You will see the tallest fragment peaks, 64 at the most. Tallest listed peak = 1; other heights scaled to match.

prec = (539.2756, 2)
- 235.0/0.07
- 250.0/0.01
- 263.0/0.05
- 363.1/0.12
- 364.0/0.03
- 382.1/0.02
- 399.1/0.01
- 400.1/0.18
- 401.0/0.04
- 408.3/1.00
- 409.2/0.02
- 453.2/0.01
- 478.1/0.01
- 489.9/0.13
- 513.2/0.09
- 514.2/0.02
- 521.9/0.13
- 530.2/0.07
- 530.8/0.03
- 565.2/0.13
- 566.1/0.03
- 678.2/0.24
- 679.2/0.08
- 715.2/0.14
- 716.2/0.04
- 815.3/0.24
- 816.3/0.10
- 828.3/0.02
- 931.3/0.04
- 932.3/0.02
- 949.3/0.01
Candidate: VYHLSDLCK
How sure: 99%
PTMs: none; Chemical formula: C48H76N12O14S; Calculated mass: 1076.5325 Da; Mass error: +3.9 ppm; Intensity explained: 93%; Taxon: Homo sapiens; Stretches of unproven order: none
Fragment ions: a2 at 235.0; y2 at 250.0; b2 at 263.0; y3 at 363.1; y3 M+1 at 364.0; b3-H2O at 382.1; b3 at 400.1; b3 M+1 at 401.0; y7^2 at 408.3; y4 at 478.1; y8^2 at 489.9; b4 at 513.2; b4 M+1 at 514.2; prec-H2O^2 at 530.2; y5 at 565.2; y5 M+1 at 566.1; y6 at 678.2; y6 M+1 at 679.2; b6 at 715.2; b6 M+1 at 716.2; y7 at 815.3; y7 M+1 at 816.3; b7 at 828.3; b8 at 931.3; b8 M+1 at 932.3

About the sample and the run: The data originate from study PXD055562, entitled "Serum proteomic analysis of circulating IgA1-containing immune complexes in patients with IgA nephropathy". Species of origin: Homo sapiens. The proteins had been digested by trypsin. Acquisition instrument: LTQ Orbitrap Velos. Fragments were measured at unit resolution, so match them within 0.5 m/z.